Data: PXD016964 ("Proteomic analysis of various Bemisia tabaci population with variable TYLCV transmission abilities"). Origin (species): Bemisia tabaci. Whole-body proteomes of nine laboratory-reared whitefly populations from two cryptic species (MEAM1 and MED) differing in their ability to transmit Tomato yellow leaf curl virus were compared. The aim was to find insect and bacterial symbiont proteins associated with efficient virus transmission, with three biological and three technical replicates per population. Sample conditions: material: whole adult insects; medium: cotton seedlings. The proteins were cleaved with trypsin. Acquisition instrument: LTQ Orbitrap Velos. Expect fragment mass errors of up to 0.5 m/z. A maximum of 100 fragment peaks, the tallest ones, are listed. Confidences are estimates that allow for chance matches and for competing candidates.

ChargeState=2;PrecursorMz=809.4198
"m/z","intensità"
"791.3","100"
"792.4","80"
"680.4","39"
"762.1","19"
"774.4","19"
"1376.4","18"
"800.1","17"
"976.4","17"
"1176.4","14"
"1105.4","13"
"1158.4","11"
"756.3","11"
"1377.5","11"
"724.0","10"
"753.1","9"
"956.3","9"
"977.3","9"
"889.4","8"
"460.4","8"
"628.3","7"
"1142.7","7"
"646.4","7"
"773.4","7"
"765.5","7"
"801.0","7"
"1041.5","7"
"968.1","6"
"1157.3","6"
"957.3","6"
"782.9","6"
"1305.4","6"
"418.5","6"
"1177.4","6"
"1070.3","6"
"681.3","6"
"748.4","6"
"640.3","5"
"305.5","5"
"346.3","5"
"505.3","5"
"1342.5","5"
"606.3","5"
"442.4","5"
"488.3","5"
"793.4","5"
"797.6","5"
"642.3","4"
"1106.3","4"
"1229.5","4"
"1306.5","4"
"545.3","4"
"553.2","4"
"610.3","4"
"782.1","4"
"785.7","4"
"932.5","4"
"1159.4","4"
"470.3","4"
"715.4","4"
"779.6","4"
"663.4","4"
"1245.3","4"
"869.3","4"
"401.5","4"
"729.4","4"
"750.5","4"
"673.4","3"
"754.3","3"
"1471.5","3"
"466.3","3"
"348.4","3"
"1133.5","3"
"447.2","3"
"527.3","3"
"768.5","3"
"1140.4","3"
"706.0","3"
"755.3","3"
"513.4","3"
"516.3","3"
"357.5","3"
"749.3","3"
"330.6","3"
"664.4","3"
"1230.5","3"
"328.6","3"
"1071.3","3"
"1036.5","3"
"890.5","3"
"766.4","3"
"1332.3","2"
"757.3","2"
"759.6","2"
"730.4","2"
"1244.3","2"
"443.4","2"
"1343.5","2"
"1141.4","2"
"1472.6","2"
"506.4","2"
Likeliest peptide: LKAEAESSENVALEK [firm]
Monoisotopic mass: 1616.8257 Da | Mass error: -0.4 ppm | Share of listed intensity explained: 23% | Backbone bonds with an ion: 10 of 14 | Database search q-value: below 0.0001 | From protein: Glucosidase 2 subunit beta (BEMITA_LOCUS9244, A0A9P0AF82) | Organism: Bemisia tabaci | Residues the ladder does not order: S8-V11, E14-K15
Fragment ions:
642.3  b6+
729.4  b7+
753.1  y14++
800.1  parent-H2O++
889.4  y8+
890.5  y8+ isotope
976.4  y9+
977.3  y9+ isotope
1105.4  y10+
1106.3  y10+ isotope
1140.4  b11-H2O+
1158.4  b11+
1176.4  y11+
1177.4  y11+ isotope
1229.5  b12+
1230.5  b12+ isotope
1305.4  y12+
1306.5  y12+ isotope
1342.5  b13+
1343.5  b13+ isotope
1376.4  y13+
1377.5  y13+ isotope